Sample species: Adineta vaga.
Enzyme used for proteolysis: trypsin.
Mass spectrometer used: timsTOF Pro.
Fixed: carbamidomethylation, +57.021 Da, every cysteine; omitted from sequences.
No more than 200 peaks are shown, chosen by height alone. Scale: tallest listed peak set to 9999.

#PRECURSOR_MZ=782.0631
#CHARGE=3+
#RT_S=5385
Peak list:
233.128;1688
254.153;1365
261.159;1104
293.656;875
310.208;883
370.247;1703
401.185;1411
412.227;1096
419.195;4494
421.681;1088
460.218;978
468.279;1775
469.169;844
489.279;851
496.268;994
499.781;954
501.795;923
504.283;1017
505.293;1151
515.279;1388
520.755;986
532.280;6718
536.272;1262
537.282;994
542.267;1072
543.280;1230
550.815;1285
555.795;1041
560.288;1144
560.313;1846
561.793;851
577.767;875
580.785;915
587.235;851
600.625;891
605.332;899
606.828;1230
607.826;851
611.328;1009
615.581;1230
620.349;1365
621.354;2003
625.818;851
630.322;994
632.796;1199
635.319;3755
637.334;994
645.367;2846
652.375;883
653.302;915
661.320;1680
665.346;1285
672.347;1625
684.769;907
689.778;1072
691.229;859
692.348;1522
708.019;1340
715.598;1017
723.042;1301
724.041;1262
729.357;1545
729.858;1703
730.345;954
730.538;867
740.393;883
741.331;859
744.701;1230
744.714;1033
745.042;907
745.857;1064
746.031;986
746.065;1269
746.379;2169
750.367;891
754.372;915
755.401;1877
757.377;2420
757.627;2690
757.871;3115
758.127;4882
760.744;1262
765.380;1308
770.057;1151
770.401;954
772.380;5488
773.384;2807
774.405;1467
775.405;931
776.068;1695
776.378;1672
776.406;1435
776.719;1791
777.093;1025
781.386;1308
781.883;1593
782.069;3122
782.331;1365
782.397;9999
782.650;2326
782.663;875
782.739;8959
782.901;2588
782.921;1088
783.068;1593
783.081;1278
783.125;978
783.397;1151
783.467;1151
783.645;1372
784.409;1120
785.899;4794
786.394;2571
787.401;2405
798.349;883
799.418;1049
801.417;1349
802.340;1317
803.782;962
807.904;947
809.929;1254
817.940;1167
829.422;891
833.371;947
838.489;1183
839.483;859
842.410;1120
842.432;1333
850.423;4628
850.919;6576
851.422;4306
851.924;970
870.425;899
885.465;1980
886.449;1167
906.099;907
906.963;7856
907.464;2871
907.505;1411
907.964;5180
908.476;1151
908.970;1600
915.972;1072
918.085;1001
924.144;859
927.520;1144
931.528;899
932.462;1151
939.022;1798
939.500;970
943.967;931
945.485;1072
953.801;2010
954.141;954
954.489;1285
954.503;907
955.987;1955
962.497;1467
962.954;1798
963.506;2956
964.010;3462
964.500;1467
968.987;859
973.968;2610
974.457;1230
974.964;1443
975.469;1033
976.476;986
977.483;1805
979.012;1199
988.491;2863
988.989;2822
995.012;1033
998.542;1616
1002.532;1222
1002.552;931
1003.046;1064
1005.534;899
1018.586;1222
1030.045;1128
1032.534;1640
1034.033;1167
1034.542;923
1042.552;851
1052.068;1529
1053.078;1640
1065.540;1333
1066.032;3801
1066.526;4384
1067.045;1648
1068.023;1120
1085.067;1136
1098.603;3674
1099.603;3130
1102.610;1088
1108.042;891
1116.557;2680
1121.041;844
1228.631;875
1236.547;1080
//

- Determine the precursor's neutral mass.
  2343.167 Da. Working: subtract the proton mass 1.00728 from the m/z, then multiply by 3.

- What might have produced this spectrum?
  ITGM[+15.9949]LLEIDNTELLHMLESR
Confidence: 90%
Other possibilities: none found

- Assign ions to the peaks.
  504.28 y4, 635.32 y5, 772.38 y6, 885.47 y7, 998.54 y8, 499.78 y8 2+, 1228.63 y10, 729.36 y12 2+, 785.90 y13 2+, 850.42 y14 2+, 906.96 y15 2+, 963.51 y16 2+, 1065.54 y18 2+, 419.20 b4, 532.28 b5, 645.37 b6, 774.41 b7, 1002.53 b9, 1116.56 b10, 754.37 y6-H2O, 555.80 y9-NH3 2+, 954.49 y16-H2O 2+, 254.15 b3-H2O, 401.19 b4-H2O, 468.28 b5-CH4SO, 968.99 b17-NH3 2+, 776.07 precursor-H2O 3+, 782.07 precursor 3+, 729.86 y12 2+ 13C, 773.38 y6 13C, 775.41 b7 13C, 776.41 precursor-H2O 3+ 13C, 786.39 y13 2+ 13C, 850.92 y14 2+ 13C, 851.42 y14 2+ 13C2, 851.92 y14 2+ 13C3, 907.46 y15 2+ 13C, 907.96 y15 2+ 13C2, 964.01 y16 2+ 13C